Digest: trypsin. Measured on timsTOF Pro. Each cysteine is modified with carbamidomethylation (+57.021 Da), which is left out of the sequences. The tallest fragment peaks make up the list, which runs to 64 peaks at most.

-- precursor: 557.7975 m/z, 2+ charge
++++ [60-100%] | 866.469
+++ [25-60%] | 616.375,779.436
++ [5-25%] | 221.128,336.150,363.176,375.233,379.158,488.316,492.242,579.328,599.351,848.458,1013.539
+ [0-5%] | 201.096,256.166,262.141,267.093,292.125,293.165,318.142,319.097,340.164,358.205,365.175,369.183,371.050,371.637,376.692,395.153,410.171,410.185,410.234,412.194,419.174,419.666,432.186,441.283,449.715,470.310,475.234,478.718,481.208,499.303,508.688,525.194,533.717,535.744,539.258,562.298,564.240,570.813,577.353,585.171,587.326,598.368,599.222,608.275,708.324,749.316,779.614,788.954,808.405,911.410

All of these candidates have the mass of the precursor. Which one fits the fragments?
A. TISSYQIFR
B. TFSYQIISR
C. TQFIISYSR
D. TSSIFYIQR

It's B: TFSYQIISR. b and y ions matched in the spectrum: 1 for A, 7 for B, 1 for C and 2 for D.

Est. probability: 99%
Annotated peaks: 221.128 is a2 | 292.125 is int. YQ | 318.142 is b3-H2O | 336.150 is b3 | 358.205 is y3-NH3 | 375.233 is y3 | 379.158 is int. SYQ | 470.310 is y4-H2O | 481.208 is b4-H2O | 488.316 is y4 | 492.242 is int. SYQI | 598.368 is y5-H2O | 599.351 is y5-NH3 | 616.375 is y5 | 779.436 is y6 | 848.458 is y7-H2O | 866.469 is y7 | 1013.539 is y8